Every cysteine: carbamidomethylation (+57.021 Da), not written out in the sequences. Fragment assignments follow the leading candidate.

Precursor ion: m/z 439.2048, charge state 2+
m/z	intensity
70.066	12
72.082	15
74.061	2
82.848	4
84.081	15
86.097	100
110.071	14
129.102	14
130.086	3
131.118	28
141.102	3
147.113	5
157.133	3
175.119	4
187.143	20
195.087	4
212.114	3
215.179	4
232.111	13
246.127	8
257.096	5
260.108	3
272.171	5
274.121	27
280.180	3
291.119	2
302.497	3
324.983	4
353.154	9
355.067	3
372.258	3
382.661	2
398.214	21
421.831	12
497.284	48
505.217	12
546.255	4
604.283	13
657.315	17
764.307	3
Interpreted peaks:
- 70.07: Imm-P
- 72.08: Imm-V
- 86.10: Imm-L/I
- 175.12: y1
- 246.13: a2
- 274.12: b2
- 382.66: y6++
- 505.22: y4
- 604.28: y5
- 764.31: y6
Peptide call: ICVGCP(ox)R
Est. probability: 30%

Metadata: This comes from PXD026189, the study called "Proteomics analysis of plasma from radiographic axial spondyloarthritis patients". Sample origin: Homo sapiens. Conditions of this sample: material: depleted plasma; time: baseline; treatment: none (pre-treatment); clinical group: axial spondyloarthritis, responder. Digested with trypsin. MS/MS acquired on Q Exactive HF.